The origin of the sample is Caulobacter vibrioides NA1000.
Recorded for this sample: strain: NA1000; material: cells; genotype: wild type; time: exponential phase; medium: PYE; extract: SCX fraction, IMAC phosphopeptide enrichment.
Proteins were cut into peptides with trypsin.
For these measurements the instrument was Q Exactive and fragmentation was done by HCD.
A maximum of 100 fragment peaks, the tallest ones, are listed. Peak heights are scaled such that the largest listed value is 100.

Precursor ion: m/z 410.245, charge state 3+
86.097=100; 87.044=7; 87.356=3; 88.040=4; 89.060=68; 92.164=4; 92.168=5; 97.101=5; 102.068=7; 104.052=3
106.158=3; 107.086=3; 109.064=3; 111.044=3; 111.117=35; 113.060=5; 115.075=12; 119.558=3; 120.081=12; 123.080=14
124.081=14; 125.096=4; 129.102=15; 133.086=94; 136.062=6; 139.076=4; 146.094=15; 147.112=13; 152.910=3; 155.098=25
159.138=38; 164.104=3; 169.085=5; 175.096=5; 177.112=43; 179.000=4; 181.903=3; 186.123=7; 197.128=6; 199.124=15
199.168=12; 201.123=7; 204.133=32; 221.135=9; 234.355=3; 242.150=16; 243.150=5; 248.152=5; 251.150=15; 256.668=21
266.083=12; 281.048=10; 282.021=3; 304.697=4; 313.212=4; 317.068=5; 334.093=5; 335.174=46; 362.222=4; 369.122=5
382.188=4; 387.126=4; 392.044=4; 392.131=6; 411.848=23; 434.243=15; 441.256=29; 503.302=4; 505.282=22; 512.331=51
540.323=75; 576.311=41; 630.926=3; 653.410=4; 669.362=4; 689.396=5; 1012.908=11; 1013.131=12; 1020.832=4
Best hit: GRLNVLAAVMGK (0.99)
Modified residues: none | Bonds covered: 8 of 11 | Protein match: 2-oxoglutarate dehydrogenase E1 component (sucA, A0A0H3C4B5) | Residues: 295-306 | Protein's organism: Caulobacter vibrioides | Precursor neutral mass: 1227.713 Da
Peak labels:
147.112: y1
204.133: y2
335.174: y3
434.243: y4
505.282: y5
576.311: y6
689.396: y7
441.256: b4
221.135: b4++
540.323: b5
653.410: b6
129.102: y1-H2O
186.123: y2-H2O
512.331: a5
242.150: internal-AAV
86.097: imm(L/I)
104.052: imm(M)